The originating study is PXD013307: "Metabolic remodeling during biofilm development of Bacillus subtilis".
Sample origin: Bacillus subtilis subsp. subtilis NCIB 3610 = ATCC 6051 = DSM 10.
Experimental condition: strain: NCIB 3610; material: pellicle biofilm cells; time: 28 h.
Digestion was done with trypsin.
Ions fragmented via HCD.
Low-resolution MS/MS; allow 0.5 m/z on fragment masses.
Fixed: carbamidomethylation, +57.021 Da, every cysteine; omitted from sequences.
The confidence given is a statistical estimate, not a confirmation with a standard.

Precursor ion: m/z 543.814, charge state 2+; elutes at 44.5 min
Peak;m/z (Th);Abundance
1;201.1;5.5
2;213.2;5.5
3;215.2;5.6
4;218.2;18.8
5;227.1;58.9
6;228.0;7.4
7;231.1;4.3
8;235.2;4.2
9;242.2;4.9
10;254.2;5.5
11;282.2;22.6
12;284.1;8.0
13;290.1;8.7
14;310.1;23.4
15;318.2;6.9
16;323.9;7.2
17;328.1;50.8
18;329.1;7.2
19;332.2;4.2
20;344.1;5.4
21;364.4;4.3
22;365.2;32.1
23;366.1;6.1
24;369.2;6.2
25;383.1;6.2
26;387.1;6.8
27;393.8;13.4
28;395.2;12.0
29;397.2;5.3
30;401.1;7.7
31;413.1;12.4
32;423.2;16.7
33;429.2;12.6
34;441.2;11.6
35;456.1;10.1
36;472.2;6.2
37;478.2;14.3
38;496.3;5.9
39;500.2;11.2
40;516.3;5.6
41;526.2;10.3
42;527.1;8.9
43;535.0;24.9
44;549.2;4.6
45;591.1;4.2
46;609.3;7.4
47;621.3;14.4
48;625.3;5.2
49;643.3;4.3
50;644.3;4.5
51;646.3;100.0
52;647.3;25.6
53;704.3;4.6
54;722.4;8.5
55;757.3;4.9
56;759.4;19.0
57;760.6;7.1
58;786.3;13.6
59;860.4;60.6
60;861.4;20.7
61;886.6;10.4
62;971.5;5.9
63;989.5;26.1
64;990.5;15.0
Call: PETLPAIFAK (confidence 99%)
Formula: C52H83N11O14 | Intensity explained: 65% | Source protein: Uncharacterized protein YxjH (yxjH, P42319) | Position in protein: 221-230 | Cleavage: one end was not made by the enzyme
Labelled peaks:
201.1: y(2)-NH3
218.2: y(2)
227.1: b(2)
310.1: b(3)-H2O
328.1: b(3)
365.2: y(3)
366.1: y(3) isotope
413.1: a(4)
423.2: b(4)-H2O
441.2: b(4)
478.2: y(4)
535.0: precursor-H2O++
609.3: b(6)
646.3: y(6)
647.3: y(6) isotope
704.3: b(7)-H2O
722.4: b(7)
759.4: y(7)
760.6: y(7) isotope
860.4: y(8)
861.4: y(8) isotope
971.5: y(9)-H2O
989.5: y(9)
990.5: y(9) isotope